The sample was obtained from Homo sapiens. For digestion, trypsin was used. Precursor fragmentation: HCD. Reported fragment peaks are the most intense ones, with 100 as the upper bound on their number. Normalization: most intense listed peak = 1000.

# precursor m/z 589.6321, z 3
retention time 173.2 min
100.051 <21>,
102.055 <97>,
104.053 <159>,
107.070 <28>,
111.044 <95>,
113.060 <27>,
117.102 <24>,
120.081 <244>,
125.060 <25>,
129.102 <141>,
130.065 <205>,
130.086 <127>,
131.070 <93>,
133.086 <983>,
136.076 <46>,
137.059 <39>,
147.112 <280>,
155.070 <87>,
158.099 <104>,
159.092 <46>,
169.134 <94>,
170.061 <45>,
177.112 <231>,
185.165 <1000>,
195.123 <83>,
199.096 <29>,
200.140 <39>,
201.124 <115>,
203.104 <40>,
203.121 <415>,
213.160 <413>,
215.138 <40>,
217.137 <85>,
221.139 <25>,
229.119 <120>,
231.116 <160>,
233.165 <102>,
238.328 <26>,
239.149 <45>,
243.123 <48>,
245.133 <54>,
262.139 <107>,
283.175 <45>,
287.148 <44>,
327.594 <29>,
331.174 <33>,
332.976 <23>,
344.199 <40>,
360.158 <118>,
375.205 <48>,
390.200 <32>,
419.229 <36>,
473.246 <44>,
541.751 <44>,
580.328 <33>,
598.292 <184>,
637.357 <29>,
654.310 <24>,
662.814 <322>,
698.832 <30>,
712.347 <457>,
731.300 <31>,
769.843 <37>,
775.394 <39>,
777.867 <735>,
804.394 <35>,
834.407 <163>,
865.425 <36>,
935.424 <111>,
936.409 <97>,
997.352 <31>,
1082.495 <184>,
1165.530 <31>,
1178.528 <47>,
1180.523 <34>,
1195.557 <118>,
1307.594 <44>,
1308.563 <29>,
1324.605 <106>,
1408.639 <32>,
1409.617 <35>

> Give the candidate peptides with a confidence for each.
VLMVELFMREEQDK
Confidence: confident, 99%

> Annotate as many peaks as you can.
[(185.165, "a2"), (777.867, "y12 2+"), (712.347, "y11 2+"), (203.121, "int. MV-CO"), (213.160, "b2"), (662.814, "y10 2+"), (147.112, "y1"), (120.081, "F immonium"), (598.292, "y9 2+"), (1082.495, "y8"), (834.407, "y13 2+"), (231.116, "int. MV"), (104.053, "M immonium"), (129.102, "y1-H2O"), (130.086, "y1-NH3"), (229.119, "int. VE"), (360.158, "int. MVE"), (201.124, "int. VE-CO"), (935.424, "y7"), (262.139, "y2"), (1324.605, "y10"), (102.055, "E immonium"), (217.137, "int. LM-CO"), (245.133, "int. LM"), (473.246, "int. LMVE"), (1307.594, "y10-NH3"), (541.751, "y8 2+"), (344.199, "b3"), (390.200, "y3")]